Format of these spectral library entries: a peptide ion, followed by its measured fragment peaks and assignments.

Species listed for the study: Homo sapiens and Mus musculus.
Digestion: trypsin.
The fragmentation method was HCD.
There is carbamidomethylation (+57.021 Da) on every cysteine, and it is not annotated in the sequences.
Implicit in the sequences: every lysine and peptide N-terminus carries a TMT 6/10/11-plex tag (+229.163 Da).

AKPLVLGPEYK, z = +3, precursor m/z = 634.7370
110.071 72
155.081 43 internal-GP
175.118 61
188.159 51
199.107 48 internal-PE-CO
227.102 64 internal-PE
230.170 815 cleaved tag
248.180 104
273.211 50 a1
284.125 60 internal-GPE
301.207 101 b1
315.259 61
315.738 149
329.736 198 b2 2+
343.254 80
376.275 428 y1
383.220 150 y4 2+
420.807 492
434.306 61
434.804 818 b4 2+
437.299 76
451.297 138
470.340 470
483.842 75
484.339 999 b5 2+
488.253 76
499.823 45
518.250 57
526.883 133
534.256 39
539.338 438 y2
540.880 473 b6 2+
569.391 360 b7 2+
580.363 98
605.371 51
613.319 81
647.914 44
650.367 75 y3-H2O
658.465 212 b2
661.914 53
668.380 171 y3
682.439 108 b9 2+
693.448 50
765.433 432 y4
822.454 713 y5
837.014 99
840.605 55 a4
840.911 39
841.913 50
864.524 58
868.600 115 b4
872.536 188
873.035 515
904.548 58
935.538 361 y6
939.675 60 a5
967.668 202 b5
1001.598 175
1034.603 79 y7
1080.752 122 b6
1111.647 43
1137.766 89 b7
1244.738 148 y9
1589.925 45
Probability: 0.99

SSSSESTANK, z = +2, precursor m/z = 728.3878
122.548 30
122.955 30
152.031 34
173.149 72
176.158 65
178.297 63
188.159 60
188.918 43
230.144 82
230.169 999 cleaved tag
248.181 71
277.856 40
289.207 106 a1
317.202 207 b1
376.277 149 y1
404.232 129 b2
413.847 49
490.318 151 y2
561.354 155 y3
578.299 67 b4
632.420 98
662.402 97 y4
679.345 81 a5
687.834 56
707.337 229 b5
713.376 82
719.382 199 p-H2O 2+
749.430 183 y5
750.445 56
794.370 159 b6
878.464 91 y6
895.419 171 b7
965.509 80 y7
966.460 167 b8
1052.529 58 y8
1080.497 123 b9
1081.499 154 b9 iso1
1098.520 91
1139.583 138 y9
1226.599 151
1235.619 56
1280.633 94
1283.635 129
1297.648 239
1298.641 459
1300.647 299
1301.650 418
Probability: 0.99